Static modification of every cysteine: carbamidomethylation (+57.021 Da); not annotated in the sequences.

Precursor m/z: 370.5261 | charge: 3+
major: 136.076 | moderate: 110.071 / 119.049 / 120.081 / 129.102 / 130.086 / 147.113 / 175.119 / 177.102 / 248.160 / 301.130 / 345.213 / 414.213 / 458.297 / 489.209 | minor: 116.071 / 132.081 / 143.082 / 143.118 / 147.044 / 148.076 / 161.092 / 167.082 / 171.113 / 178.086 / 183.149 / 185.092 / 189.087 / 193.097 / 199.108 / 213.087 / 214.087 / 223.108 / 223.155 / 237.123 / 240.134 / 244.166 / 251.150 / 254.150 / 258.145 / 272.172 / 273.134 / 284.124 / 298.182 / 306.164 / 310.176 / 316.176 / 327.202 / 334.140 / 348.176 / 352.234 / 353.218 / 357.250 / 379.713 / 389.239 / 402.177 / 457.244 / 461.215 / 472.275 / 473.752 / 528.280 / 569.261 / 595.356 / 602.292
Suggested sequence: YSTYHIPTK (99%)
Formula: C52H76N12O15
Intensity explained: 65%
Organism: Homo sapiens
Precursor neutral mass: 1108.556 Da
Peak assignments: 136.076 Y immonium | 345.213 y3 | 129.102 y1-H2O | 147.113 y1 | 130.086 y1-NH3 | 110.071 H immonium | 248.160 y2 | 489.209 internal STYH | 458.297 y4 | 414.213 internal YHI | 301.130 internal YH | 251.150 internal HI | 298.182 y5++ | 223.108 a2 | 116.071 y2-NH3++ | 402.177 internal TYH | 199.108 internal PT | 223.155 internal HI-CO | 161.092 internal ST-CO | 171.113 internal PT-CO | 595.356 y5 | 327.202 y3-H2O | 189.087 internal ST | 379.713 y6++ | 334.140 b3-H2O | 273.134 internal YH-CO | 473.752 y8++

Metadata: Species sampled: Homo sapiens. Sample details: clinical group: histologically normal; time: adult; material: heart; extract: SDS-PAGE gel protein fractionation; method: gel fractionation, LTQ Orbitrap Elite; fraction: 10. Proteins were digested with trypsin. Precursor fragmentation: HCD.